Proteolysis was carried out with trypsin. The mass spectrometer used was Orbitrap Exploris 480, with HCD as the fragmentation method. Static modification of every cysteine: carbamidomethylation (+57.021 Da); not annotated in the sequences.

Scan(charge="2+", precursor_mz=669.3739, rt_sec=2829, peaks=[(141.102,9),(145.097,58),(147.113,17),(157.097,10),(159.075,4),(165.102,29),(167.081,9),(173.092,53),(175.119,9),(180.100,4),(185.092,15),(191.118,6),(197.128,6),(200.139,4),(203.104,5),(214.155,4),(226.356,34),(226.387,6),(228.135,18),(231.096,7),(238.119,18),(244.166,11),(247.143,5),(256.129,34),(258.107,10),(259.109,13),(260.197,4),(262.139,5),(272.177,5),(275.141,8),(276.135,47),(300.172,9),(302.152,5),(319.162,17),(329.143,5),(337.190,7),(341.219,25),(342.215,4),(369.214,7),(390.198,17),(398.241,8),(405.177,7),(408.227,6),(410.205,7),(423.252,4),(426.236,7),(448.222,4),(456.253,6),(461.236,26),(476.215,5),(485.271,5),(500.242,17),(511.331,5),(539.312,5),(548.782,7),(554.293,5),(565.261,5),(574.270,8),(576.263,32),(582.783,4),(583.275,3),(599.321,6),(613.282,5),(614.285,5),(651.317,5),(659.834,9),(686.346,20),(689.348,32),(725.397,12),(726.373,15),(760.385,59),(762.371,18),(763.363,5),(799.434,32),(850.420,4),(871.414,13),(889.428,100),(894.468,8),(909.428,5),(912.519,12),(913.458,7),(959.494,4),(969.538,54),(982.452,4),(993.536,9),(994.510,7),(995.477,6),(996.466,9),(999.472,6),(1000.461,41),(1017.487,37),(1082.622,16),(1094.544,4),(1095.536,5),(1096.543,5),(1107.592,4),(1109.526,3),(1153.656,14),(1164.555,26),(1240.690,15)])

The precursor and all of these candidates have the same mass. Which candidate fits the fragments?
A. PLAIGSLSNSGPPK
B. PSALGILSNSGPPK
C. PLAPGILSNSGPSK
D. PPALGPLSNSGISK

Choice B (PSALGILSNSGPPK). Matched b and y ions by option: 10 for A, 17 for B, 2 for C and 2 for D.

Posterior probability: 99%
Annotated peaks: 969.538 y10 | 256.129 b3 | 799.434 y8 | 341.219 y3 | 686.346 y7 | 238.119 b3-H2O | 228.135 a3 | 147.113 y1 | 1082.622 y11 | 1240.690 y13 | 185.092 b2 | 1153.656 y12 | 912.519 y9 | 244.166 y2 | 157.097 a2 | 167.081 b2-H2O | 398.241 y4 | 426.236 b5 | 369.214 b4 | 408.227 b5-H2O | 599.321 y6 | 485.271 y5